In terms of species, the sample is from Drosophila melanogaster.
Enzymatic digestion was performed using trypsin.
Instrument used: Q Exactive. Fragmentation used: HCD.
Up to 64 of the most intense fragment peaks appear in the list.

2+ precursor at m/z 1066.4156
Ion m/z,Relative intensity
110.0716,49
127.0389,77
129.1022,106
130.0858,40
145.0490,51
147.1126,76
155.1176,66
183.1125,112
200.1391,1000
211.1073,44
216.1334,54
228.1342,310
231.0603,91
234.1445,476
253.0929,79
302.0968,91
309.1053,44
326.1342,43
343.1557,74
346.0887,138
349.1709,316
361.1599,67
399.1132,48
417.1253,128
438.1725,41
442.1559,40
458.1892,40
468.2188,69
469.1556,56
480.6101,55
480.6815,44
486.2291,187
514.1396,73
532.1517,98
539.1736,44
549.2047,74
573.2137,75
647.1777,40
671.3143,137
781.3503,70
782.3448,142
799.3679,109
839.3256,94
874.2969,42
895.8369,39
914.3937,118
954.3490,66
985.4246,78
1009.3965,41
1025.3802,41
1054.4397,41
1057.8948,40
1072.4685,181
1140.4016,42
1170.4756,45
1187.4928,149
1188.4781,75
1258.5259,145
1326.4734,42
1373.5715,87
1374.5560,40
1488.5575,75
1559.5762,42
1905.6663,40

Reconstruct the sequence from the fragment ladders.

Precursor (2+) at m/z 1066.4156: neutral mass 2130.817 Da.

The y series goes from the C-terminus, and its starting value is water plus a proton (19.018):
y1 147.1126: +128.0948 = K
y2 234.1445: +87.0319 = S
y3 349.1709: +115.0264 = possibly D
y4 486.2291: +137.0582 = H
y6 671.3143: +185.0852 = perhaps A + N, or G + Q (order unknown)
y7 799.3679: +128.0536 = Q
y8 914.3937: +115.0258 = D
y9 985.4246: +71.0309 = A
y10 1072.4685: +87.0439 = S
y11 1187.4928: +115.0243 = D
y12 1258.5259: +71.0331 = A
y13 1373.5715: +115.0456 = D
Delta (MH+ - last y): 758.25 = an open gap

Stepping through the b ions from the N-terminus, beginning from a proton (1.007):
b2 228.1342: +227.1269 = perhaps A + R, or L/I + N, or Q + V (order unknown)
b3 343.1557: +115.0215 = D
b4 458.1892: +115.0335 = D
b5 573.2137: +115.0245 = D
b 874.2969: +301.0832 = an open gap

Between the cleavages of b 573.2137 and y 1373.5715, by the precursor mass: 186.05 = perhaps A + D, or E + G (order unknown)

Partial sequence: <gap 227.1269>DDD<gap 186.05>DADSADQ<gap 185.0852>H<gap 115.0264>SK.

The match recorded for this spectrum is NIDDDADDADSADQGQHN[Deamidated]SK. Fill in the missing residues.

NI accounts for the 227.1269 gap (calc. 227.127).
AD accounts for the 186.05 gap (calc. 186.064).
GQ accounts for the 185.0852 gap (calc. 185.080).
N[Deamidated] accounts for the 115.0264 gap (calc. 115.027).
Calculated mass 2130.821 Da; observed 2130.817 Da.

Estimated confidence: 99%
Peak identities: 147.1126 = y1 | 234.1445 = y2 | 349.1709 = y3 | 486.2291 = y4 | 671.3143 = y6 | 799.3679 = y7 | 914.3937 = y8 | 985.4246 = y9 | 1072.4685 = y10 | 1187.4928 = y11 | 1258.5259 = y12 | 1373.5715 = y13 | 1009.3965 = y19^2 | 228.1342 = b2 | 343.1557 = b3 | 458.1892 = b4 | 573.2137 = b5 | 874.2969 = b8 | 129.1022 = y1-H2O | 130.0858 = y1-NH3 | 216.1334 = y2-H2O | 468.2188 = y4-H2O | 781.3503 = y7-H2O | 782.3448 = y7-NH3 | 1054.4397 = y10-H2O | 1170.4756 = y11-NH3 | 211.1073 = b2-NH3 | 326.1342 = b3-NH3 | 200.1391 = a2 | 1057.8948 = p-NH3^2 | 231.0603 = internal-DD | 253.0929 = internal-HN[Deamidated] | 302.0968 = internal-DDA | 346.0887 = internal-DDD | 417.1253 = internal-DDDA | 438.1725 = internal-GQHN[Deamidated] | 110.0716 = immonium H